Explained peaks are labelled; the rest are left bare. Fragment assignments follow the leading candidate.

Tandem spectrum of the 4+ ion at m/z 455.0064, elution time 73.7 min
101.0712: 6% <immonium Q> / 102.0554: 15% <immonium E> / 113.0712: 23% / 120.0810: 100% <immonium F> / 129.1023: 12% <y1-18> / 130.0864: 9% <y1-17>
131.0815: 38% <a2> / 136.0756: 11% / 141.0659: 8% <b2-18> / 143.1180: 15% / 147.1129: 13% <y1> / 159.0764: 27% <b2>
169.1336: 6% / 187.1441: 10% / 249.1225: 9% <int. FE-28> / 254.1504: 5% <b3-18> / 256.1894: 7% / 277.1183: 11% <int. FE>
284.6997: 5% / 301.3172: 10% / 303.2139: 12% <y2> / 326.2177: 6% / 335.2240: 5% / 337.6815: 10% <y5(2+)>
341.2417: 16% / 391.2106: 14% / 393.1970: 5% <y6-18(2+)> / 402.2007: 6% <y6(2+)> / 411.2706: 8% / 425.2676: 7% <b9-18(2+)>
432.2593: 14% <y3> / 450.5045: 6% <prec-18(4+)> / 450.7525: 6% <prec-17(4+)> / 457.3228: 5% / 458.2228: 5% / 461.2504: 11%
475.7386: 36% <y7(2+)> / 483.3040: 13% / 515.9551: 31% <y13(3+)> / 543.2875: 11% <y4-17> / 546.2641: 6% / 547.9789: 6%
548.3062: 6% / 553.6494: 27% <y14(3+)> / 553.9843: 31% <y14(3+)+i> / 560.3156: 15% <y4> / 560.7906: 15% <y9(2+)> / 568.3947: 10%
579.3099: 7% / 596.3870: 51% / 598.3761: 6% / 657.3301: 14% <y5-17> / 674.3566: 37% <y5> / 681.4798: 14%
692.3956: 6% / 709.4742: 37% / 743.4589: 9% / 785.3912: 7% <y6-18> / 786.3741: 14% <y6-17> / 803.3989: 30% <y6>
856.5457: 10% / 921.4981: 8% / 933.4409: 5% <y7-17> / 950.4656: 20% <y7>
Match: GTLGRLVGIFENQERK
Confidence: 99%
Chemical formula: C79H133N25O24; Calculated mass: 1815.9955 Da; Precursor error: +0.5 ppm; Explained intensity: 64%; Observed mass: 1815.996 Da; Order not shown by the fragments: G1-T2, G4-V7, G8-I9

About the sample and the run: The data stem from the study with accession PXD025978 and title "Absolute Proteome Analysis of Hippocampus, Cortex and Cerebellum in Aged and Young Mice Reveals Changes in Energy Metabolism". Organism of origin: Mus musculus. Digested with trypsin. MS/MS on Q Exactive HF, fragmentation by HCD.